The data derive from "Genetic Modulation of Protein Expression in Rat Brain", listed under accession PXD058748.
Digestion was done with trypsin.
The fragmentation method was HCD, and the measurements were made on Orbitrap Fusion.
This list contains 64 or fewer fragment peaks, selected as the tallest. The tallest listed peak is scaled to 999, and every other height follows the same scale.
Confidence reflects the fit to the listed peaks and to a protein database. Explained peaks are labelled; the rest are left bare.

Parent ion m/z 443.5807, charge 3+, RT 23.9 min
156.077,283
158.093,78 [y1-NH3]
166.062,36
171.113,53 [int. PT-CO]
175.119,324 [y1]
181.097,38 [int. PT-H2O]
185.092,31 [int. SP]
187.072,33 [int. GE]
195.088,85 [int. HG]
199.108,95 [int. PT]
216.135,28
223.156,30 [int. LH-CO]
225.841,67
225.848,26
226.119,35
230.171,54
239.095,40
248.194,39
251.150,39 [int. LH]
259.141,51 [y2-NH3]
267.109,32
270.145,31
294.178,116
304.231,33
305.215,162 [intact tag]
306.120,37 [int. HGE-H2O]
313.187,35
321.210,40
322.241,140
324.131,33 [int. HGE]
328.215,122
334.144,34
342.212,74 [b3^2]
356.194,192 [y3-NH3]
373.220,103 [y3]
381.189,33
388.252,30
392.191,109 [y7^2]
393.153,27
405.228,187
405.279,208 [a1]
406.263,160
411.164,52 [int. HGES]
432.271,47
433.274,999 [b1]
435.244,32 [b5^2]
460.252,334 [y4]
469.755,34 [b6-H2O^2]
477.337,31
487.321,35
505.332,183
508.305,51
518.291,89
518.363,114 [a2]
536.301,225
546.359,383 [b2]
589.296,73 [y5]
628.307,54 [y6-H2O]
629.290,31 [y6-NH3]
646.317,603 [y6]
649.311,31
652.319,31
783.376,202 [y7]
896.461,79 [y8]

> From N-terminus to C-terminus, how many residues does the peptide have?
9 amino acid residues.

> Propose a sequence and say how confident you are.
  [+304.2071]-QLHGESPTR	0.99

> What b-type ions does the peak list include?
b1, b2, b3 and b5.